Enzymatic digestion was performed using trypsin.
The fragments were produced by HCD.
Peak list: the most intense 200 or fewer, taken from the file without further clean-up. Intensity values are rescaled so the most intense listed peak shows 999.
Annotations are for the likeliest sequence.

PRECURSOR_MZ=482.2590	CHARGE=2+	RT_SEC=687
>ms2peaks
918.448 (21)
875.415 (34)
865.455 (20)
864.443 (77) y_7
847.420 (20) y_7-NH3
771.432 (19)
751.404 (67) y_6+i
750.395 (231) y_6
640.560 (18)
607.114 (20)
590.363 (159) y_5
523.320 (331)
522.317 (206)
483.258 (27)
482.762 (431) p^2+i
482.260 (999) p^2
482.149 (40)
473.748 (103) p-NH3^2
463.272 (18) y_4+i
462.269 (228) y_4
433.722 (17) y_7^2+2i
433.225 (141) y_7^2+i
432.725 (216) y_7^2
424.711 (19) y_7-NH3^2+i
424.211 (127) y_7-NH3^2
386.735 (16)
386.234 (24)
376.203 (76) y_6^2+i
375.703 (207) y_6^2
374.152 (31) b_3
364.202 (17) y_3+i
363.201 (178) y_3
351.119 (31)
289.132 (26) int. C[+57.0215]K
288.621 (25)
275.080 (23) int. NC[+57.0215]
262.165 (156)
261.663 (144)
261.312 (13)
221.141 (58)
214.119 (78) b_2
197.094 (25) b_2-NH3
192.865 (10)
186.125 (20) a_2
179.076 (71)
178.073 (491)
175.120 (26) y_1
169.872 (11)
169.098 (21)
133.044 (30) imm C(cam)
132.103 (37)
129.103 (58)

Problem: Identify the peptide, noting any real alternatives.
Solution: {"VNC[+57.0215]KVTSR": 0.99}

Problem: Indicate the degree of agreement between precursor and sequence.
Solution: The computed m/z is 482.2557; the error is therefore +6.9 ppm.

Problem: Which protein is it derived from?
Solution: Inter-alpha-trypsin inhibitor heavy chain H1 (ITIH1, P19827), residues 58 to 65.